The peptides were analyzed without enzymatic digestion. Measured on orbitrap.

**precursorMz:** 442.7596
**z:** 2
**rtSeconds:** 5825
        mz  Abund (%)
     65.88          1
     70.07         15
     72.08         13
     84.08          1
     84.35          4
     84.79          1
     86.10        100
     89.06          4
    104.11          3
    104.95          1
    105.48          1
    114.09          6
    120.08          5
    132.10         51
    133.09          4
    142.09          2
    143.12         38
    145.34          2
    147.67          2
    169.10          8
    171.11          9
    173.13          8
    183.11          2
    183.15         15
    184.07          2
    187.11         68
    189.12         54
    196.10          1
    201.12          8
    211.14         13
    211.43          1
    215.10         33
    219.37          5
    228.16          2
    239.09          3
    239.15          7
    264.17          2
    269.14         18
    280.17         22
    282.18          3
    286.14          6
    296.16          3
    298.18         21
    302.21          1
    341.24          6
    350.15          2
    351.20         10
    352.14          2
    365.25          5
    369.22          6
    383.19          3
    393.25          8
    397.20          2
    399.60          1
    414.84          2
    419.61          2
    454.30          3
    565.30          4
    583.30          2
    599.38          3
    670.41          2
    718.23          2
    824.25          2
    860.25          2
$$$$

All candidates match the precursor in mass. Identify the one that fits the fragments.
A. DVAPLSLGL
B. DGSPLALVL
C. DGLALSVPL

Option A, DVAPLSLGL.

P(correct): 99%
Explained peaks: 86.10 = immonium L/I | 187.11 = a2+ | 189.12 = y2+ | 132.10 = y1+ | 215.10 = b2+ | 280.17 = int PLS-H2O | 298.18 = int PLS | 183.15 = int PL-CO | 70.07 = immonium P | 211.14 = int PL | 72.08 = immonium V | 171.11 = y2-H2O+ | 201.12 = int LS | 169.10 = int AP | 173.13 = int LS-CO | 114.09 = y1-H2O+ | 369.22 = int APLS | 286.14 = b3+ | 565.30 = b6-H2O+ | 282.18 = int APL | 599.38 = y6+ | 383.19 = b4+ | 583.30 = b6+ | 670.41 = y7+ | 183.11 = int LS-H2O | 302.21 = y3+